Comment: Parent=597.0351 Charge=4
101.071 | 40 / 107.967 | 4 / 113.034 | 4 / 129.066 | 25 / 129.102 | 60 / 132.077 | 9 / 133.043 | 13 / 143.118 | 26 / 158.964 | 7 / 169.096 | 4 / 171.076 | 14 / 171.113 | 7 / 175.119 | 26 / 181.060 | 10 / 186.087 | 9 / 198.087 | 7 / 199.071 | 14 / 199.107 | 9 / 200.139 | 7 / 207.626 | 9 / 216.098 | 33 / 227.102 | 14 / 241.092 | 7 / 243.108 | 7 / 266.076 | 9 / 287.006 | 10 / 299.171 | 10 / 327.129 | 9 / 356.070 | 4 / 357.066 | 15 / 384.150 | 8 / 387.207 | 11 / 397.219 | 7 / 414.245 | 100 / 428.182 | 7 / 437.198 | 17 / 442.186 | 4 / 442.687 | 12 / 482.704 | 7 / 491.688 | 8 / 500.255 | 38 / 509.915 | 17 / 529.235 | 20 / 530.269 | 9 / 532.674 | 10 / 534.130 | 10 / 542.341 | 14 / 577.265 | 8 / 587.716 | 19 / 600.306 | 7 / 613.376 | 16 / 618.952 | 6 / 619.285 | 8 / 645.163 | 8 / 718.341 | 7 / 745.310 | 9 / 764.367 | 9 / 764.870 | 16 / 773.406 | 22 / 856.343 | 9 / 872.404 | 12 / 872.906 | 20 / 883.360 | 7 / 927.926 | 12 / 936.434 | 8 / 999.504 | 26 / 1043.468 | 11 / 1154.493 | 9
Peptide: TNQGLQTDQREDPEC[+57.0215]AKPAAR - high, 99%
Elemental formula: C95H157N33O37S; Theoretical neutral mass: 2384.1139 Da; Precursor mass error: -1.1 ppm; Backbone bonds with an ion: 10 of 20; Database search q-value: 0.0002; From protein: Complement C3 (C3, P01026); Residues: 647-667; Taxon: Rattus norvegicus; Stretches of unproven order: T1-N2, Q3-L5, T7-D8, Q9-D12, P13-E14, P18-A20
Matched peaks:
| m/z | ion |
|---|---|
| 101.07 | imm. Q |
| 133.04 | imm. C(cam) |
| 143.12 | int GL-CO |
| 169.10 | int PA |
| 171.11 | int GL |
| 175.12 | y1 |
| 186.09 | int QG |
| 198.09 | b2-H2O |
| 199.07 | b2-NH3 |
| 199.11 | int PE-CO |
| 200.14 | int AK |
| 207.63 | y4++ |
| 216.10 | b2 |
| 227.10 | int PE |
| 243.11 | int NQ |
| 299.17 | int QGL |
| 327.13 | b3-NH3 |
| 384.15 | b4-NH3 |
| 387.21 | y7++ |
| 397.22 | y4-NH3 |
| 414.25 | y4 |
| 500.26 | y9++ |
| 509.92 | y13+++ |
| 529.24 | int DQRE |
| 542.34 | y5 |
| 613.38 | y6 |
| 764.37 | y13++ |
| 764.87 | y13++ isotope |
| 773.41 | y7 |
| 872.40 | y15++ |
| 872.91 | y15++ isotope |
| 927.93 | y16-NH3++ |
| 936.43 | y16++ |
| 999.50 | y9 |

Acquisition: The sample comes from Rattus norvegicus. The sample: method: nanoLC-MS/MS, data-dependent acquisition, label-free. Peptides were produced with trypsin as the protease.